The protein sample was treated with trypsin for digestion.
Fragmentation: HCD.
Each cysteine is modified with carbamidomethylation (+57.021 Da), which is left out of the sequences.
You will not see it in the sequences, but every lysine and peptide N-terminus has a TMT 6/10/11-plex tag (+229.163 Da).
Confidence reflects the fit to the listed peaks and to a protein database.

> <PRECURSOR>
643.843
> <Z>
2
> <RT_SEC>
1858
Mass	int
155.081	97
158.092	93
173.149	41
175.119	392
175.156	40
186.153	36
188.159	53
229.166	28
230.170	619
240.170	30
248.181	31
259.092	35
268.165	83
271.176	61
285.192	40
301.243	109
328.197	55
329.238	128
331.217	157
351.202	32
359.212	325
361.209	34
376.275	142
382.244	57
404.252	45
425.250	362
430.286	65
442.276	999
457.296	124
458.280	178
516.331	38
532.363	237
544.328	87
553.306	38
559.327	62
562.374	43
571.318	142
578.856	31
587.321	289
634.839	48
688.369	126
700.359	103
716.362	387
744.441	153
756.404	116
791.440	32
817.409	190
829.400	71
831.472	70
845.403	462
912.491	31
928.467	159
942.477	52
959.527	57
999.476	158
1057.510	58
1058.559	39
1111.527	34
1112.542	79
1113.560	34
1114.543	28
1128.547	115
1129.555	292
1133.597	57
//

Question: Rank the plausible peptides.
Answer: EVEEEPGLR - confident

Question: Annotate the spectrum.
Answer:
- 155.081: int PG
- 158.092: y1-17
- 175.119: y1
- 230.170: tag ion
- 259.092: int EE
- 268.165: int PGL
- 271.176: y2-17
- 328.197: y3-17
- 331.217: a1
- 359.212: b1
- 425.250: y4-17
- 430.286: a2
- 442.276: y4
- 458.280: b2
- 553.306: y5-18
- 559.327: a3
- 571.318: y5
- 587.321: b3
- 634.839: parent-18^2+
- 688.369: a4
- 700.359: y6
- 716.362: b4
- 817.409: a5
- 829.400: y7
- 845.403: b5
- 928.467: y8
- 999.476: b7

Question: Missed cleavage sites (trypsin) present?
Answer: Zero missed sites.

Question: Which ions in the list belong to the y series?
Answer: y1, y4, y5, y6, y7 and y8.

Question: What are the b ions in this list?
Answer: b1, b2, b3, b4, b5 and b7.